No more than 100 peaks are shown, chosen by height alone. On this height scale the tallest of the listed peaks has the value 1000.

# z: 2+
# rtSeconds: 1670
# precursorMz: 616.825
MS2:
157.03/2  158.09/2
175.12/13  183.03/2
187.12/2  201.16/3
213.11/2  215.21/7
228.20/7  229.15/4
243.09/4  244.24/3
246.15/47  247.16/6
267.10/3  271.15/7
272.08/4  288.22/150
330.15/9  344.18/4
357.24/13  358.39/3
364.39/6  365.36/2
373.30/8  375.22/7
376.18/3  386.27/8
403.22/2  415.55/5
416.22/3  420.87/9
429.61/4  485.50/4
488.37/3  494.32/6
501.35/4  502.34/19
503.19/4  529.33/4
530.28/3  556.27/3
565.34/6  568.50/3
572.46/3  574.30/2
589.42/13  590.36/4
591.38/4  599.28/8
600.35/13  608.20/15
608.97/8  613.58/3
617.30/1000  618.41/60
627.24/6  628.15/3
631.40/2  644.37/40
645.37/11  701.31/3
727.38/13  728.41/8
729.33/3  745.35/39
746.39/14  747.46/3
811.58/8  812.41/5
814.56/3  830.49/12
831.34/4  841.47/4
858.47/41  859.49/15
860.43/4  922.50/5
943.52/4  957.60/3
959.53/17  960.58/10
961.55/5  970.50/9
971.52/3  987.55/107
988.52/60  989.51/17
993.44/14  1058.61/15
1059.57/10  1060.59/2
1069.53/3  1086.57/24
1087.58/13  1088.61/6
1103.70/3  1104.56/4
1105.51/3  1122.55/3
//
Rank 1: RDGSLDTLEVK 99%
Formula: C51H89N15O20
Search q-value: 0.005
Measured neutral mass: 1231.635 Da
Residues the ladder does not order: R1-S4
Ion assignments:
m/z 228.20: y2-H2O+
m/z 246.15: y2+
m/z 357.24: y3-H2O+
m/z 358.39: y3-H2O+ iso1
m/z 375.22: y3+
m/z 416.22: b4+
m/z 488.37: y4+
m/z 501.35: a5+
m/z 529.33: b5+
m/z 572.46: y5-NH3+
m/z 589.42: y5+
m/z 590.36: y5+ iso1
m/z 608.20: precursor-H2O++
m/z 627.24: b6-NH3+
m/z 628.15: b6-NH3+ iso1
m/z 644.37: b6+
m/z 645.37: b6+ iso1
m/z 727.38: b7-H2O+
m/z 745.35: b7+
m/z 746.39: b7+ iso1
m/z 830.49: a8+
m/z 841.47: b8-NH3+
m/z 858.47: b8+
m/z 859.49: b8+ iso1
m/z 943.52: y9-H2O+
m/z 959.53: a9+
m/z 970.50: b9-NH3+
m/z 971.52: b9-NH3+ iso1
m/z 987.55: b9+
m/z 988.52: b9+ iso1
m/z 1086.57: b10+
m/z 1087.58: b10+ iso1

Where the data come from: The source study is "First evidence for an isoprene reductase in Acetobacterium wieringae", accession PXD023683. Sample conditions: organism: enrichment culture (Acetobacterium wieringae and Comamonas sp.); material: cells; medium: H2/bicarbonate minimal medium; treatment: no isoprene; time: 10 days. Proteolysis: trypsin. Instrument: Orbitrap Fusion Lumos (fragmentation by HCD). Fragments were measured at unit resolution, so match them within 0.5 m/z.